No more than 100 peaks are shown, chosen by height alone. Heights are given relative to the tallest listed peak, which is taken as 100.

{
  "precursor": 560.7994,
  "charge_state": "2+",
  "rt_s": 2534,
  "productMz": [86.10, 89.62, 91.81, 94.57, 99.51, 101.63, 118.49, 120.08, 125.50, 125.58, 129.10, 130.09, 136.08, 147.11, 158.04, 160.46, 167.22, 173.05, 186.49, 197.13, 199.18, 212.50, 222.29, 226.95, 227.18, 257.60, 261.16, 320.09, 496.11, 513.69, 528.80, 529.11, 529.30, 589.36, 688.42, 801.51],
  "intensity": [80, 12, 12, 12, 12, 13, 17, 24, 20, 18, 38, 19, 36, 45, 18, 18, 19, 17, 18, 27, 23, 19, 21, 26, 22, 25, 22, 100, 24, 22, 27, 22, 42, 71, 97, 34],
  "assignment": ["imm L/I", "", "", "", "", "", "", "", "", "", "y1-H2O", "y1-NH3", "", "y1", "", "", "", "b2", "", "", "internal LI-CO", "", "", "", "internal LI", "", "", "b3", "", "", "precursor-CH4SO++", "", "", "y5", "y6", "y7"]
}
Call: DGM(+15.99)LVSELIK, 0.99
Elemental formula: C48H85N11O17S; Monoisotopic mass: 1119.5846 Da; Error: -0.3 ppm; Intensity explained: 53%; Cleavages seen: 5 of 9; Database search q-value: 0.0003; Precursor neutral mass: 1119.584 Da; Order not fixed by the main ion series: D1-G2, S6-I9

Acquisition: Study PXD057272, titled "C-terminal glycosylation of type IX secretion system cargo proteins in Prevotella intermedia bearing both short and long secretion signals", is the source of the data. Species of origin: Prevotella intermedia ATCC 25611 = DSM 20706. Sample details: strain: ATCC 25611; medium: brain-heart infusion and tryptic soy broth with hemin, vitamin K and cysteine; time: 24 h growth. Enzyme used for proteolysis: trypsin. The experiment used Orbitrap Fusion Lumos as its mass spectrometer.